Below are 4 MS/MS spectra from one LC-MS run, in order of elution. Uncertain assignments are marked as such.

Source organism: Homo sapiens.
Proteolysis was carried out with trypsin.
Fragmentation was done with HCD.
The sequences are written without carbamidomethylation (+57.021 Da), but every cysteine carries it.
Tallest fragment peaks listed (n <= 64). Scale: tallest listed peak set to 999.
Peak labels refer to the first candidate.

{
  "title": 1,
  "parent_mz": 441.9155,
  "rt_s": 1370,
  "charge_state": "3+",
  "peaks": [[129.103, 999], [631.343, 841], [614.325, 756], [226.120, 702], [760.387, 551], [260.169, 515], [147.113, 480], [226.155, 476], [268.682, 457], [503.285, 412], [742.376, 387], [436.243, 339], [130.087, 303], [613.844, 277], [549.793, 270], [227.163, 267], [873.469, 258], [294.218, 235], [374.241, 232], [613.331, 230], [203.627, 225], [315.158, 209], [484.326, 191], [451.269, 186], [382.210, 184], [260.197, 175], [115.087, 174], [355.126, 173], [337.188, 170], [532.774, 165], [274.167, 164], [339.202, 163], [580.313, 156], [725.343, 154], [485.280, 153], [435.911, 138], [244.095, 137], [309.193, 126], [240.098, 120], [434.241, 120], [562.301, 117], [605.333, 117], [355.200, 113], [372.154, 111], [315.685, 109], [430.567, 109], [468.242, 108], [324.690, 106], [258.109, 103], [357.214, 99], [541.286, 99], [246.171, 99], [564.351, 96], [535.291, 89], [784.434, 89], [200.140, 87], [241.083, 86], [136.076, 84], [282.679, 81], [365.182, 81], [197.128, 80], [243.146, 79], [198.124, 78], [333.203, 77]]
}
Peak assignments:
147.113: y1
260.197: y2
374.241: y3
503.285: y4
631.343: y5
760.387: y6
873.469: y7
549.793: y9++
613.844: y10++
226.155: b2
451.269: b4
564.351: b5
282.679: b5++
532.774: b9++
129.103: y1-H2O
130.087: y1-NH3
357.214: y3-NH3
613.331: y5-H2O
742.376: y6-H2O
541.286: y9-NH3++
605.333: y10-NH3++
434.241: b4-NH3
274.167: b5-NH3++
580.313: b10-H2O++
435.911: parent-H2O+++
436.243: parent-NH3+++
198.124: PQ-CO internal
226.120: PQ internal
240.098: EQ-H2O internal
244.095: EN internal
258.109: EQ internal
339.202: PQL internal
372.154: QEN internal
725.343: PQLEQE internal
Shortlist:
* PKPQLEQENIK (very strong, 99%)

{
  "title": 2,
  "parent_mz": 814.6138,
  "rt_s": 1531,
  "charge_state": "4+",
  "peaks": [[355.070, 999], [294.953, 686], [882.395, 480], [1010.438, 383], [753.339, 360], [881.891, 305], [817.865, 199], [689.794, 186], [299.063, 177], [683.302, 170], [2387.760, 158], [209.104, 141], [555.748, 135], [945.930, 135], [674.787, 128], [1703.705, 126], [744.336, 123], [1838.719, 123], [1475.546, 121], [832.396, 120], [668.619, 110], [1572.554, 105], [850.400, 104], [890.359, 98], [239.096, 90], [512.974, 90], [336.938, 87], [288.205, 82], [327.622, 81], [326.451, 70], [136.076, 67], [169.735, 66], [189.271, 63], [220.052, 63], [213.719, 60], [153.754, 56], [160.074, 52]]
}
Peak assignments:
753.339: y13++
817.865: y14++
881.891: y15++
945.930: y16++
1010.438: y17++
209.104: b2
683.302: b11++
744.336: y13-H2O++
674.787: b11-NH3++
136.076: imm Y
882.395: y15++ M+1
Shortlist:
* AHKDTFMYNQEQQENSAESM[Oxidation]QPQRGER (weak, 60%)

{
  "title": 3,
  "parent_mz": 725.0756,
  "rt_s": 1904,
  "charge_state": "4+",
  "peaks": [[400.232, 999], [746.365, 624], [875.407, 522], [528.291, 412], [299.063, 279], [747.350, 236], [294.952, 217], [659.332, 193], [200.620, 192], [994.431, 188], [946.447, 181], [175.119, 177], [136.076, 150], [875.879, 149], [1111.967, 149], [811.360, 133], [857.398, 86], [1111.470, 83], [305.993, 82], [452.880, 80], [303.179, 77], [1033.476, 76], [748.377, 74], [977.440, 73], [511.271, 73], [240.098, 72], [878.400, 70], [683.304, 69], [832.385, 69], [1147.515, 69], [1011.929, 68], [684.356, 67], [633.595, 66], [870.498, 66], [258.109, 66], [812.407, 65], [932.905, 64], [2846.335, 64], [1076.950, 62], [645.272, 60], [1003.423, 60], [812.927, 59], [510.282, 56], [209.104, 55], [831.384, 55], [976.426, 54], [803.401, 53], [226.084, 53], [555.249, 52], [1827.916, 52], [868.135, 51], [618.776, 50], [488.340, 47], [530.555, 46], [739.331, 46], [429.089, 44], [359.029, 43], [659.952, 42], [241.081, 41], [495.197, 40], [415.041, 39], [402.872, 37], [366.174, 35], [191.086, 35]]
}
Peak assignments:
175.119: y1
303.179: y2
400.232: y3
200.620: y3++
528.291: y4
659.332: y5
746.365: y6
875.407: y7
946.447: y8
1033.476: y9
1147.515: y10
209.104: b2
831.384: b7
618.776: b10++
683.304: b11++
811.360: b13++
875.879: b14++
932.905: b15++
976.426: b16++
1011.929: b17++
510.282: y4-H2O
857.398: y7-H2O
1003.423: b17-NH3++
1111.470: b19-NH3++
240.098: QE-H2O internal
258.109: QE internal
136.076: imm Y
1111.967: b19-NH3++ M+1
Shortlist:
* AHKDTFMYNQEQQENSAESMQPQR (very strong, 99%)

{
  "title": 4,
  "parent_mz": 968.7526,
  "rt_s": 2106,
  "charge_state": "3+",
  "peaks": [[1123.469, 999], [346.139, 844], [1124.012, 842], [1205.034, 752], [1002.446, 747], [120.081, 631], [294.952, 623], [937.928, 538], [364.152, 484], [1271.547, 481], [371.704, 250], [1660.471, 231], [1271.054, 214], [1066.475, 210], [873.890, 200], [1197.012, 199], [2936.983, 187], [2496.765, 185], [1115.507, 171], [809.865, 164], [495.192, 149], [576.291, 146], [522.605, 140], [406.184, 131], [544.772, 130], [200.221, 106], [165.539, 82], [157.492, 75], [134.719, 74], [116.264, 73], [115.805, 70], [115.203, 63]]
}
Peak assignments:
371.704: y6++
544.772: y9++
809.865: y14++
873.890: y15++
937.928: y16++
1002.446: y17++
1066.475: y18++
1205.034: y20++
364.152: b3
495.192: b4
346.139: b3-H2O
120.081: imm F
Shortlist:
* DTFMYNQEQQENSAESMQPQRGER selected as M+1 (strong, 90%)